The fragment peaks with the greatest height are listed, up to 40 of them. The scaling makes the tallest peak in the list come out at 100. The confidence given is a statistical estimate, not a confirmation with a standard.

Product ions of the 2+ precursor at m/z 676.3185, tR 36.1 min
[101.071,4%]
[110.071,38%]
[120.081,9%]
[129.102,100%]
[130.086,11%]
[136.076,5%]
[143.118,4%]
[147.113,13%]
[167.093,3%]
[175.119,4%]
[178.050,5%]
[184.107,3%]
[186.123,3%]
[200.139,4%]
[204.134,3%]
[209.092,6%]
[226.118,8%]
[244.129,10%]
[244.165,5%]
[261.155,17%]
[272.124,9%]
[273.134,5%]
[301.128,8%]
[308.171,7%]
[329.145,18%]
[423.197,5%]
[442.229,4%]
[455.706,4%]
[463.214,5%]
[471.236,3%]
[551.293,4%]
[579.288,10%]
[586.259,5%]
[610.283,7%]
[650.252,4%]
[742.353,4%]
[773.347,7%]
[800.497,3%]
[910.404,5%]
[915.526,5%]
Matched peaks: 110.071 (imm(H)); 120.081 (imm(F)); 129.102 (a(1)); 130.086 (y(1)-NH3); 136.076 (imm(Y)); 147.113 (y(1)); 244.129 (a(2)); 261.155 (y(2)); 272.124 (b(2)); 273.134 (internal HY-CO); 301.128 (internal HY); 308.171 (internal GLH); 329.145 (b(3)); 423.197 (internal DGLH); 442.229 (b(4)); 455.706 (y(7)^2+); 463.214 (y(4)); 471.236 (internal GLHY); 551.293 (a(5)); 579.288 (b(5)); 610.283 (y(5)); 742.353 (b(6)); 773.347 (y(6)); 910.404 (y(7))
ID: [+57.0215]-VDGLHYFSDNK - fair, 75%
Neutral mass: 1350.622 Da

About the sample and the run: Organism of origin: Escherichia coli. The digestion used trypsin. Fragmentation was carried out by HCD, with Q Exactive as the instrument.